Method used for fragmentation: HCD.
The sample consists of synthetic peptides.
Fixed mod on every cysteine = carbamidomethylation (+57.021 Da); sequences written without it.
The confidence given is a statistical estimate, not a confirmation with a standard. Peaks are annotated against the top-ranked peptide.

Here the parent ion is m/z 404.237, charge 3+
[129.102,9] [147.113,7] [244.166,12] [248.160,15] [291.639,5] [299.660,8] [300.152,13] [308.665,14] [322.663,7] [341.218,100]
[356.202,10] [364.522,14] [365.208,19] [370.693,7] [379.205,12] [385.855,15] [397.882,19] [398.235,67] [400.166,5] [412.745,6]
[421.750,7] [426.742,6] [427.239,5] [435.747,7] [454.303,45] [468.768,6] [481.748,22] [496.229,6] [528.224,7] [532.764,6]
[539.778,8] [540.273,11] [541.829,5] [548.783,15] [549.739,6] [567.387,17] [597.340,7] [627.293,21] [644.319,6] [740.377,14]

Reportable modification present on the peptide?
No modification to report.

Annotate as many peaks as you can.
147.113: y1, 244.166: y2, 341.218: y3, 454.303: y4, 567.387: y5, 541.829: y9^2, 644.319: b5, 322.663: b5^2, 379.205: b6^2, 435.747: b7^2, 129.102: y1-H2O, 400.166: b3-NH3, 528.224: b4-NH3, 627.293: b5-NH3, 740.377: b6-NH3, 370.693: b6-NH3^2, 426.742: b7-H2O^2, 427.239: b7-NH3^2, 398.235: p-H2O^3

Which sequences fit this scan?
* QCKQVLLPPK (99%)

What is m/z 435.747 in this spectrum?
The ion b7^2 gives the peak at m/z 435.747; it corresponds to the first 7 residues (QCKQVLL), charge 2+.

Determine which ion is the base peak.
The peak at m/z 341.218 belongs to y3, i.e. the last 3 residues (PPK), charge 1+.

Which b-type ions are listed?
b5, b6 and b7.

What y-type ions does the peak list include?
y1, y2, y3, y4, y5 and y9.